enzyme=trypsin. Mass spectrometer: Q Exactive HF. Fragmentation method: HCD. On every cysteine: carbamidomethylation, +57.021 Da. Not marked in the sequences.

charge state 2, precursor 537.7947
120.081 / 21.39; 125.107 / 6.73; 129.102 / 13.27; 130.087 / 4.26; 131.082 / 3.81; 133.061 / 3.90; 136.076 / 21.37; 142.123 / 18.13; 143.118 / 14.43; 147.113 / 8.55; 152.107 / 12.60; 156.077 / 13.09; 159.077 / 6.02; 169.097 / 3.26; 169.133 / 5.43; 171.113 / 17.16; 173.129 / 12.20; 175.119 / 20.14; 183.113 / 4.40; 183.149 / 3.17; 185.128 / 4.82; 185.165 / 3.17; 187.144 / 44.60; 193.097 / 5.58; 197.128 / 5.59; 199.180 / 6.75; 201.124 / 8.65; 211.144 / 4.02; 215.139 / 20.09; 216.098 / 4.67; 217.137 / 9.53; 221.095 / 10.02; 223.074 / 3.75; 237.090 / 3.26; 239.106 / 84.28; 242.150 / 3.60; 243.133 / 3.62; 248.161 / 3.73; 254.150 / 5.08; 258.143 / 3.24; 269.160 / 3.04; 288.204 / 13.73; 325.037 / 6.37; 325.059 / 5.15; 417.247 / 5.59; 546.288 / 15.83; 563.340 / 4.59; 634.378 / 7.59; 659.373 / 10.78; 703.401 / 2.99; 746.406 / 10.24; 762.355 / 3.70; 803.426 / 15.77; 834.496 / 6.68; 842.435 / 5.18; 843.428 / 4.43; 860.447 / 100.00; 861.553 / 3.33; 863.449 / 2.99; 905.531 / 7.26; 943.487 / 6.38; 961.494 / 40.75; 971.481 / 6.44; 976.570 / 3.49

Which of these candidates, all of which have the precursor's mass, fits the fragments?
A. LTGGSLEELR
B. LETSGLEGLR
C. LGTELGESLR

A = LTGGSLEELR.

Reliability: 0.99
Peak identities: y8 = 860.447, a2 = 187.144, y9 = 961.494, y1 = 175.119, b2 = 215.139, y4 = 546.288, y7 = 803.426, y2 = 288.204, internal SL-CO = 173.129, y5 = 659.373, y6 = 746.406, internal SL = 201.124, y9-H2O = 943.487, internal TG = 159.077, y3 = 417.247, b2-H2O = 197.128, y8-H2O = 842.435, b3-H2O = 254.150, internal TGG = 216.098, y8-NH3 = 843.428, internal SL-H2O = 183.113, internal TG-CO = 131.082, internal LE = 243.133, internal GSL = 258.143